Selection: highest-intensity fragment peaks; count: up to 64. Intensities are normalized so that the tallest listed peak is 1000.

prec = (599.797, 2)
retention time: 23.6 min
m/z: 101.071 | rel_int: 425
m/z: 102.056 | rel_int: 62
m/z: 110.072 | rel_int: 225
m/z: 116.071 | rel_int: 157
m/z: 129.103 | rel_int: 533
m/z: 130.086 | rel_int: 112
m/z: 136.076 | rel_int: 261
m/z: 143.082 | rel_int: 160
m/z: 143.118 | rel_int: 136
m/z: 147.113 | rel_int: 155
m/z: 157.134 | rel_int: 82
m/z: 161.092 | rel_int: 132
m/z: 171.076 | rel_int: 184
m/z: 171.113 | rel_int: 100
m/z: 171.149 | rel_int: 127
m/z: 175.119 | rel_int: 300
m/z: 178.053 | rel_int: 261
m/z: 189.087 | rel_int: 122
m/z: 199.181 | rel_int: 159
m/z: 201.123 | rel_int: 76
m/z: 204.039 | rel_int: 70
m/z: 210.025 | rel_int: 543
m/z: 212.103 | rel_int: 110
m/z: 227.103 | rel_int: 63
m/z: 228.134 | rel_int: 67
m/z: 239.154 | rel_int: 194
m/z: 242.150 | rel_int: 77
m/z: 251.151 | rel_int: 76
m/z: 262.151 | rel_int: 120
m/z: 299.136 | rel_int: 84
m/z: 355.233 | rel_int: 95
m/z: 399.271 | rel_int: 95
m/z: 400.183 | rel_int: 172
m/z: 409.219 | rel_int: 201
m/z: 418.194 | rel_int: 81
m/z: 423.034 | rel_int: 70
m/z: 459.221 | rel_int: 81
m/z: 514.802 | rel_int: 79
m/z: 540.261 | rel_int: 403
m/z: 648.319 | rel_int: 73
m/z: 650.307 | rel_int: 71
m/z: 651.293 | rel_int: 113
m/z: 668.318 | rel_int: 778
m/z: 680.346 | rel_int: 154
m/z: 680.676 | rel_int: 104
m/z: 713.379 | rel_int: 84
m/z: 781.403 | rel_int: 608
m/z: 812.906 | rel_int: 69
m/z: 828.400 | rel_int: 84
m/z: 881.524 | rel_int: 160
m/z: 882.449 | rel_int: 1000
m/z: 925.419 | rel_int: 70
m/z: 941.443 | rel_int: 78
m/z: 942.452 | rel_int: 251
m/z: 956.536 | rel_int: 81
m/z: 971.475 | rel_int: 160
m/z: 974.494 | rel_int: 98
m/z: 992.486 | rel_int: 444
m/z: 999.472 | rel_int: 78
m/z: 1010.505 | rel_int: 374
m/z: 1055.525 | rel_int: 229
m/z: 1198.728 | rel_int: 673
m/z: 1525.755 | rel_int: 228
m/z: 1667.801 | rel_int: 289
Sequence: STQTIQMFSR 99%
PTMs: none
Molecular formula: C50H83N15O17S
Calculated mass: 1197.5812 Da
Intensity explained: 41%
Bonds covered: 8 of 9
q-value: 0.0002
Protein's organism: Acanthamoeba castellanii
Neutral mass: 1197.579 Da
Residues whose order the peaks leave open: S1-T2
Identified fragments:
y1 +R 175.119
y2 +S 262.151
y3 +F 409.219
y4 +M 540.261
y5 +Q 668.318
y6 +I 781.403
y7 +T 882.449
y8 +Q 1010.505
b2 +ST 189.087
b4 +QT 418.194
y5-H2O 650.307
y5-NH3 651.293
b2-H2O 171.076
b3-H2O 299.136
b4-H2O 400.183
a2 161.092
int. IQ 242.150
immonium Q 101.071

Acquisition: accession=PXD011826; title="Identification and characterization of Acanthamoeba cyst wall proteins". The biological material was derived from Acanthamoeba castellanii str. Neff. Sample details: strain: Neff; material: purified mature cyst walls. The protein sample was treated with trypsin for digestion.